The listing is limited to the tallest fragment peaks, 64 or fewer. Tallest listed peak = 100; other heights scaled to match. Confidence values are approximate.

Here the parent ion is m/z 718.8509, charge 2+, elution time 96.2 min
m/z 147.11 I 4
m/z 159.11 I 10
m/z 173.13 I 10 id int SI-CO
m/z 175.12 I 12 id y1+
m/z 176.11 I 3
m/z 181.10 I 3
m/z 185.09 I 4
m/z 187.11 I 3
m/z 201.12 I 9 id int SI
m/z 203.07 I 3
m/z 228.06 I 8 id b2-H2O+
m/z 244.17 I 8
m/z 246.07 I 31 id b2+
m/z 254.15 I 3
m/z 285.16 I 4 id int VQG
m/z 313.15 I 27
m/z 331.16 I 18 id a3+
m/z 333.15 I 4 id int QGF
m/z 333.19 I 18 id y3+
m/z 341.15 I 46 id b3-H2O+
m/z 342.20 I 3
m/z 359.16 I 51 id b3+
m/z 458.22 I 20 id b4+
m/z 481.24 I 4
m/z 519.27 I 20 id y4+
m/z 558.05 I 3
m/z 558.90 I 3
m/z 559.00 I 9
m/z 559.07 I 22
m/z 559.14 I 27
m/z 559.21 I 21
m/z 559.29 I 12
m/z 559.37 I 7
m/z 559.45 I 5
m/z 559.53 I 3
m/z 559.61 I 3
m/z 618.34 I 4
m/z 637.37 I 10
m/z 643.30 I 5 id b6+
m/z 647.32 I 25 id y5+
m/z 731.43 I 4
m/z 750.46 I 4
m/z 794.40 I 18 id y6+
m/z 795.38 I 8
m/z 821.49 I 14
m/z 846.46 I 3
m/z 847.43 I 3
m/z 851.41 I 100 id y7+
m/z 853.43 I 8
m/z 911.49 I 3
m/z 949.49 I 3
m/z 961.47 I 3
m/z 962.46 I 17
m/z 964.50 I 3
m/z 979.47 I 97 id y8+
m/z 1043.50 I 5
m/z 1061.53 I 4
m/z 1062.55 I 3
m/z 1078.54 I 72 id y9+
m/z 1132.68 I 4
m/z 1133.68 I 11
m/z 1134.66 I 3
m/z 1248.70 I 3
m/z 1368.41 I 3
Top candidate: (+43.01)-DSIVQGFQWGTR [0.99]
Modifications: carbamylation on the N-terminus
Calculated monoisotopic mass: 1435.6844 Da
Matched intensity: 64%
Cleavages seen: 9 of 11
Protein: 116 kDa U5 small nuclear ribonucleoprotein component (EFTUD2, Q15029)

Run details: Sampled organism(s): Homo sapiens. Sample conditions: strain: NB4; material: cells; medium: RPMI-1640; method: label-free nanoLC-MS/MS, Q Exactive, Top10 HCD. Protease for the digest: trypsin. MS/MS fragmentation: HCD.